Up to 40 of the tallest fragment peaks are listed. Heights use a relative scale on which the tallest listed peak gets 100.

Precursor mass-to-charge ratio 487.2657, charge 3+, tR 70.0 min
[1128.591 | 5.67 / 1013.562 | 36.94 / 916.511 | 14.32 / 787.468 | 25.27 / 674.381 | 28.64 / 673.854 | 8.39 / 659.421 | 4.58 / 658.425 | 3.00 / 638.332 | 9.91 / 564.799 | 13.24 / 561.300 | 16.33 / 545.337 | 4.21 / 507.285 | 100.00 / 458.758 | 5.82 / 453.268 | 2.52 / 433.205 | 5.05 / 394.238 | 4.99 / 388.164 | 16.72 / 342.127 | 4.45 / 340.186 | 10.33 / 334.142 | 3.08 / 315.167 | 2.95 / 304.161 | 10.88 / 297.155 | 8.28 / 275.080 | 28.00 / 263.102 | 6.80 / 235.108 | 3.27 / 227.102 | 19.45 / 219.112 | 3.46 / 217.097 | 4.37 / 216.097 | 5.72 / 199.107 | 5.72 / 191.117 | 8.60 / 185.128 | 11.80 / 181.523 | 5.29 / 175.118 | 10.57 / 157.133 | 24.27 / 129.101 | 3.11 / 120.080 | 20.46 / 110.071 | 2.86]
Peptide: LAFDPELLKEER, 99%
Formula: C66H106N16O21 | Monoisotopic mass: 1458.7718 Da | Protein match: ENTH domain-containing protein (TGME49_214180, S8EZH1) | Position in protein: 154-165 | Measured neutral mass: 1458.775 Da | Residues whose order the peaks leave open: none
Ion assignments:
[1128.591 | 5.67 y9 / 1013.562 | 36.94 y8 / 916.511 | 14.32 y7 / 787.468 | 25.27 y6 / 674.381 | 28.64 y5 / 673.854 | 8.39 y11 2+ / 659.421 | 4.58 unassigned / 658.425 | 3.00 unassigned / 638.332 | 9.91 y10 2+ / 564.799 | 13.24 y9 2+ / 561.300 | 16.33 y4 / 545.337 | 4.21 unassigned / 507.285 | 100.00 y8 2+ / 458.758 | 5.82 y7 2+ / 453.268 | 2.52 int(PELL) / 433.205 | 5.05 y3 / 394.238 | 4.99 y6 2+ / 388.164 | 16.72 unassigned / 342.127 | 4.45 int(DPE) / 340.186 | 10.33 int(PEL) / 334.142 | 3.08 int(AFD) / 315.167 | 2.95 unassigned / 304.161 | 10.88 y2 / 297.155 | 8.28 unassigned / 275.080 | 28.00 unassigned / 263.102 | 6.80 int(FD) / 235.108 | 3.27 int(FD-CO) / 227.102 | 19.45 int(PE) / 219.112 | 3.46 int(AF) / 217.097 | 4.37 unassigned / 216.097 | 5.72 unassigned / 199.107 | 5.72 int(PE-CO) / 191.117 | 8.60 int(AF-CO) / 185.128 | 11.80 b2 / 181.523 | 5.29 unassigned / 175.118 | 10.57 y1 / 157.133 | 24.27 a2 / 129.101 | 3.11 unassigned / 120.080 | 20.46 imm. F / 110.071 | 2.86 unassigned]

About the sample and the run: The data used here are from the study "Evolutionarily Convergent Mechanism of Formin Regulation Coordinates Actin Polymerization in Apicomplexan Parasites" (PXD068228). The sample was sourced from Toxoplasma gondii ME49. Sample details: strain: ME49; extract: in-gel tryptic digest. Enzyme used for proteolysis: trypsin. Mass spectrometer used: Orbitrap Eclipse.